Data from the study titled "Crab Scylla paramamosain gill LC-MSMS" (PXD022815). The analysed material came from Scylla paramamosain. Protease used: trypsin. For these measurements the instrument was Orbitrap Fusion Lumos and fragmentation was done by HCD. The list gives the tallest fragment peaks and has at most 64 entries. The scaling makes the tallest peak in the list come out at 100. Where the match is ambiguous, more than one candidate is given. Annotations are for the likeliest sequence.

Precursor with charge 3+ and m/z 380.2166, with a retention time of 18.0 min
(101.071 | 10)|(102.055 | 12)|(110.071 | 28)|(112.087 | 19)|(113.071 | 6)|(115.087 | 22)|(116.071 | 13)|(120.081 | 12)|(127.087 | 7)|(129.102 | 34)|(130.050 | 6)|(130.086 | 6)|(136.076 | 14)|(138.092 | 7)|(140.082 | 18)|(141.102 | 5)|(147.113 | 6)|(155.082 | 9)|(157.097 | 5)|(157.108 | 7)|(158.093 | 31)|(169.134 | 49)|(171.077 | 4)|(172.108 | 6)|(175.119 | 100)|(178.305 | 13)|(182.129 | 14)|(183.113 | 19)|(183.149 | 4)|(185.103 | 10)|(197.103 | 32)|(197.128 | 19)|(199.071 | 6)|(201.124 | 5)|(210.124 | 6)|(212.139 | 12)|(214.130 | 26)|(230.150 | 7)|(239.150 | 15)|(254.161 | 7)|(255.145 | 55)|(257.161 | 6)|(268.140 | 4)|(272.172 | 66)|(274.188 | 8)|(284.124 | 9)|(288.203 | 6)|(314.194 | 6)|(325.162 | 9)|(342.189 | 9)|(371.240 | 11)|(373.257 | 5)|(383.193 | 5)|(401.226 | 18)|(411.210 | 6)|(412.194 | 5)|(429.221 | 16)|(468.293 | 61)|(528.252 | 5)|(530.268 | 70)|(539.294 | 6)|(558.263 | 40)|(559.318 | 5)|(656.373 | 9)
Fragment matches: y1 = 175.12, y2 = 272.17, y3 = 371.24, y4 = 468.29, b2 = 214.13, b3 = 342.19, b4 = 429.22, b5 = 558.26, y1-18 = 157.11, y1-17 = 158.09, y2-18 = 254.16, y2-17 = 255.15, b2-17 = 197.10, b3-17 = 325.16, b4-18 = 411.21, b4-17 = 412.19, a3 = 314.19, a4 = 401.23, a5 = 530.27, internal PV-28 = 169.13, internal PV = 197.13, immonium Q = 101.07, immonium E = 102.06, immonium R-17 = 112.09
Best match: GRQSEIPVPR - almost certain
PTMs: none; Calculated monoisotopic mass: 1137.6255 Da; Mass error: +2.2 ppm; Matched intensity: 64%; Precursor neutral mass: 1137.628 Da; Residues the ladder does not order: G1-R2